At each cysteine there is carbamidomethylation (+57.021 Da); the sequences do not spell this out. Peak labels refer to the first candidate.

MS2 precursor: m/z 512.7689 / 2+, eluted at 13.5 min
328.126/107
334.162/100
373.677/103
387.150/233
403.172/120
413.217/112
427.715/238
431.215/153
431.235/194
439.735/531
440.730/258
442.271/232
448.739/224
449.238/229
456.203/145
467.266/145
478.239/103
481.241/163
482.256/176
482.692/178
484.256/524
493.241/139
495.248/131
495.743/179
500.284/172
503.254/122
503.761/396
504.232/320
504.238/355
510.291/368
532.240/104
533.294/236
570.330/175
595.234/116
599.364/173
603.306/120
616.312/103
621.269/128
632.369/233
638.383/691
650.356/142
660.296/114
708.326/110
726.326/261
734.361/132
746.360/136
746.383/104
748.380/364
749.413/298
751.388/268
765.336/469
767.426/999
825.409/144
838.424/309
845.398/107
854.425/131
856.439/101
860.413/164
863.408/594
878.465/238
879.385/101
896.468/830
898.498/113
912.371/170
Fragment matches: 510.29 y4, 638.38 y5 +K, 767.43 y6 +E, 896.47 y7 +E, 448.74 y7++, 484.26 y8++ +A, 387.15 b4, 765.34 b7 +KYS, 749.41 y6-H2O, 878.47 y7-H2O, 439.74 y7-H2O++, 660.30 b6-H2O, 860.41 b8-H2O, 503.76 parent-H2O++, 449.24 y7++ isotope
Ranking:
1) GAEEKYSLK, 99%
Mods: none
Formula: C45H73N11O16
Protein: Phosphoglycerate kinase (pgk, A0AAC9CYZ8)
Observed mass: 1023.523 Da

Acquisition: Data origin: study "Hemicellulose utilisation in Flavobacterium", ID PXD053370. Origin (species): Flavobacterium sp. F52. Sample conditions: material: whole cells; medium: minimal A medium with glucose. The digestion used trypsin. Data were collected on Orbitrap Fusion.